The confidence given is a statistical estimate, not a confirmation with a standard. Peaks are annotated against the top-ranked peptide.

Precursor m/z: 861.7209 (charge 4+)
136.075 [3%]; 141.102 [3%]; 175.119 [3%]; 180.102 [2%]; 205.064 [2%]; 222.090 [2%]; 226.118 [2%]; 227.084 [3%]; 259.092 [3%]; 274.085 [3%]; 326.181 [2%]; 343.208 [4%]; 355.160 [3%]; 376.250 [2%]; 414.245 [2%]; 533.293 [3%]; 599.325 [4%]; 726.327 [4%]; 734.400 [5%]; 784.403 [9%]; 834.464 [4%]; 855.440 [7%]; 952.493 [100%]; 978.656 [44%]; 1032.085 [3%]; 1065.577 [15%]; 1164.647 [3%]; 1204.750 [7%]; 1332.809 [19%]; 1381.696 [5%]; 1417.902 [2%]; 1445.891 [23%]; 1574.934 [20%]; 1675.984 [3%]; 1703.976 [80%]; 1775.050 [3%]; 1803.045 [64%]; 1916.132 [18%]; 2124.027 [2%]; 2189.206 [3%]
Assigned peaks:
  952.49 y10
  1703.98 b10
  1803.05 b11
  978.66 b4
  1445.89 b8
  1574.93 b9
  1332.81 b7
  1916.13 b12
  1065.58 y11
  784.40 y8
  855.44 y9
  1204.75 b6
  1381.70 y14
  599.33 y6
  726.33 int. PEQIEE
  343.21 y3
  355.16 int. PEQ
  1164.65 y12
  259.09 int. EE
  1775.05 a11
  1675.98 a10
  1032.09 b13^2+
  175.12 y1
  533.29 y11^2+
  376.25 b1
  226.12 int. PAG
  326.18 y3-17
  205.06 int. M[Oxidation]G
  1417.90 a8
  414.25 y4
Potential peptides:
- [TMTpro]-AGLK[TMTpro]PEQIEEVIM[Oxidation]GC[Carbamidomethyl]VLPAGQGQAPAR, 99%
Chemical formula: C137[13C]14H253N37[15N]4O45S2; Share of listed intensity explained: 94%; Stretches of unproven order: G2-K4, P5-E6, G14-C15, G20-Q21, G22-Q23, P25-A26

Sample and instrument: Cleavage enzyme: trypsin. Spectra from Orbitrap Exploris 480. Fragment peaks have been charge-reduced to 1+ wherever their charge could be determined.